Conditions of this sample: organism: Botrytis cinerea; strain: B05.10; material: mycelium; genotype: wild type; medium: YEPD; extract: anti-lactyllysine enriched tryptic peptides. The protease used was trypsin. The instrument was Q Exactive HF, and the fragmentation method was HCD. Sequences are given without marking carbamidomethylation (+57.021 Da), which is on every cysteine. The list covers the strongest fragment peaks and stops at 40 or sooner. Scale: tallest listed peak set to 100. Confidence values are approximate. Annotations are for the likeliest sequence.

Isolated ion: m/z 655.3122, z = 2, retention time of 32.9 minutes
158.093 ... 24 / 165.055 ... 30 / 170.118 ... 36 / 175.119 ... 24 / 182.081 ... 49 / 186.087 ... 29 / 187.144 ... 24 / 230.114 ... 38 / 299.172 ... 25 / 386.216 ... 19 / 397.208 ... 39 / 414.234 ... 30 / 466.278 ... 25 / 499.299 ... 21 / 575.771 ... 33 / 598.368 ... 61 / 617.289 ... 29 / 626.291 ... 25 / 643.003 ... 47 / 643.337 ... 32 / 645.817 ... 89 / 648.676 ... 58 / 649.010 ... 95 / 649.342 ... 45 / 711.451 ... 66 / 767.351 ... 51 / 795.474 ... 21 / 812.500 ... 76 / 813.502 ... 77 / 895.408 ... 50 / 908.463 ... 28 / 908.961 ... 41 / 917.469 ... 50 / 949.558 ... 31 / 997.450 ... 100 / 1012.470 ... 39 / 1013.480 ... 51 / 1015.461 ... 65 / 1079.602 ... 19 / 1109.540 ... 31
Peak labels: b11-H2O 997.450, b11 1015.461, y1 182.081, b2 186.087, b3 299.172, a2 158.093
Best match: NAIGAHGGSYSIY
How sure: moderate
Observed mass: 1308.610 Da